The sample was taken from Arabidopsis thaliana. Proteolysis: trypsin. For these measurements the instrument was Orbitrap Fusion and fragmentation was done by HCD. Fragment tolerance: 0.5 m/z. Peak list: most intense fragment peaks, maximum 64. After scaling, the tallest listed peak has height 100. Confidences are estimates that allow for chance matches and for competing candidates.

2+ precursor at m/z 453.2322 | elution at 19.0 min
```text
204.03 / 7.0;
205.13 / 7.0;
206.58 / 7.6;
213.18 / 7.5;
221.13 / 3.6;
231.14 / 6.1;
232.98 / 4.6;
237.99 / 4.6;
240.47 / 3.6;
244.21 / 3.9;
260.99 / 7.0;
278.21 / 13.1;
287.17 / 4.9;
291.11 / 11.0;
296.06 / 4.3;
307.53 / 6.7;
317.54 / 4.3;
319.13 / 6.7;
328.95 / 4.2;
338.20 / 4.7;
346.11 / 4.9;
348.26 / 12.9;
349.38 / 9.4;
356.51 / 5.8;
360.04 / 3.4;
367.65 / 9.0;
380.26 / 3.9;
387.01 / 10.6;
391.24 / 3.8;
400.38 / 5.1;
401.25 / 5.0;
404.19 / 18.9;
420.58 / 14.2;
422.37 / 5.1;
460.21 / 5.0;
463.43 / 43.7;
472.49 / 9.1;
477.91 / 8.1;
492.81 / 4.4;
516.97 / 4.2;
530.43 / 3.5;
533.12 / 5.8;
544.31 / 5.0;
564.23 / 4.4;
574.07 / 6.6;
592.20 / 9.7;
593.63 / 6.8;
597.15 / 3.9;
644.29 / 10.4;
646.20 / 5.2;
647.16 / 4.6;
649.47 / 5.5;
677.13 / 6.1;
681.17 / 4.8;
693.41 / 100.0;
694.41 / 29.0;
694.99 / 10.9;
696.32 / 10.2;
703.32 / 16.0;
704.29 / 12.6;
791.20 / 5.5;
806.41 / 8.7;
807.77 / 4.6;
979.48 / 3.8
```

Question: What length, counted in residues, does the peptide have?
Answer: Peptide length = 9 residues.

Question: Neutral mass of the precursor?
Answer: Result 904.450 Da; calc: (m/z − 1.00728) × 2.

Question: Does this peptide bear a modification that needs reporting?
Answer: No reportable modification.

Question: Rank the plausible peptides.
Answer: {"VITEDGSGK": "very strong, 99%"}

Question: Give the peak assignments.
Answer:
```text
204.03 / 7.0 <y2>;
205.13 / 7.0 <?>;
206.58 / 7.6 <?>;
213.18 / 7.5 <b2>;
221.13 / 3.6 <?>;
231.14 / 6.1 <?>;
232.98 / 4.6 <?>;
237.99 / 4.6 <?>;
240.47 / 3.6 <?>;
244.21 / 3.9 <?>;
260.99 / 7.0 <?>;
278.21 / 13.1 <?>;
287.17 / 4.9 <?>;
291.11 / 11.0 <y3>;
296.06 / 4.3 <?>;
307.53 / 6.7 <?>;
317.54 / 4.3 <?>;
319.13 / 6.7 <?>;
328.95 / 4.2 <?>;
338.20 / 4.7 <?>;
346.11 / 4.9 <?>;
348.26 / 12.9 <y4>;
349.38 / 9.4 <?>;
356.51 / 5.8 <?>;
360.04 / 3.4 <?>;
367.65 / 9.0 <?>;
380.26 / 3.9 <?>;
387.01 / 10.6 <?>;
391.24 / 3.8 <?>;
400.38 / 5.1 <?>;
401.25 / 5.0 <?>;
404.19 / 18.9 <y8^2>;
420.58 / 14.2 <?>;
422.37 / 5.1 <?>;
460.21 / 5.0 <?>;
463.43 / 43.7 <y5>;
472.49 / 9.1 <?>;
477.91 / 8.1 <?>;
492.81 / 4.4 <?>;
516.97 / 4.2 <?>;
530.43 / 3.5 <?>;
533.12 / 5.8 <?>;
544.31 / 5.0 <?>;
564.23 / 4.4 <?>;
574.07 / 6.6 <?>;
592.20 / 9.7 <y6>;
593.63 / 6.8 <?>;
597.15 / 3.9 <?>;
644.29 / 10.4 <?>;
646.20 / 5.2 <?>;
647.16 / 4.6 <?>;
649.47 / 5.5 <?>;
677.13 / 6.1 <?>;
681.17 / 4.8 <?>;
693.41 / 100.0 <y7>;
694.41 / 29.0 <y7 isotope>;
694.99 / 10.9 <?>;
696.32 / 10.2 <?>;
703.32 / 16.0 <?>;
704.29 / 12.6 <?>;
791.20 / 5.5 <?>;
806.41 / 8.7 <y8>;
807.77 / 4.6 <?>;
979.48 / 3.8 <?>
```